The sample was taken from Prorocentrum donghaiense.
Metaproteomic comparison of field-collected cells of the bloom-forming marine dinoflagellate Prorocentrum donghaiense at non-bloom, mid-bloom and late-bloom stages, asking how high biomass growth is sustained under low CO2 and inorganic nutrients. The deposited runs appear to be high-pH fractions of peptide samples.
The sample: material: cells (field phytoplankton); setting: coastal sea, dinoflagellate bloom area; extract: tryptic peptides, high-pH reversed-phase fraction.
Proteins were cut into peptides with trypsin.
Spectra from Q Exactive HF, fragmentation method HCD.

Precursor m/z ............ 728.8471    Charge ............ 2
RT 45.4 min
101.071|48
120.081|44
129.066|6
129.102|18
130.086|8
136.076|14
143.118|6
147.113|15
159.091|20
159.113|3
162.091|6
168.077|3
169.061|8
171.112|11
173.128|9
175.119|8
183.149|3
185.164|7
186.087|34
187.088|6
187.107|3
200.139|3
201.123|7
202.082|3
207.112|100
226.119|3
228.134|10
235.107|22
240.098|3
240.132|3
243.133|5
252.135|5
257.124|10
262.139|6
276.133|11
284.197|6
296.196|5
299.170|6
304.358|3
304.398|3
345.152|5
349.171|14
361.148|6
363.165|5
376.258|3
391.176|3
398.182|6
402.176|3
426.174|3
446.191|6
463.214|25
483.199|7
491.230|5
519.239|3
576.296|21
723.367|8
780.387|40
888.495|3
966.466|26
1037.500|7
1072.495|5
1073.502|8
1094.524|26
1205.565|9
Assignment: SFQGAWGFLNSDK (near certain)
Molecular formula: C67H93N17O20
Precursor mass error: +0.9 ppm
Explained intensity: 75%
Measured neutral mass: 1455.680 Da
Order taken from the database: S1-F2
Fragment assignments: {"101.071": "Imm-Q", "120.081": "Imm-F", "129.066": "int. GA", "129.102": "y1-H2O", "130.086": "y1-NH3", "147.113": "y1", "159.091": "Imm-W", "186.087": "int. QG", "200.139": "int. LN-CO", "202.082": "int. NS", "207.112": "a2", "228.134": "int. LN", "235.107": "b2", "257.124": "int. QGA", "262.139": "y2", "276.133": "int. FQ", "345.152": "b3-H2O", "349.171": "y3", "363.165": "b3", "391.176": "int. WGF", "402.176": "b4-H2O", "446.191": "y4-NH3", "463.214": "y4", "576.296": "y5", "723.367": "y6", "780.387": "y7", "966.466": "y8", "1037.500": "y9", "1094.524": "y10", "1205.565": "y11-NH3"}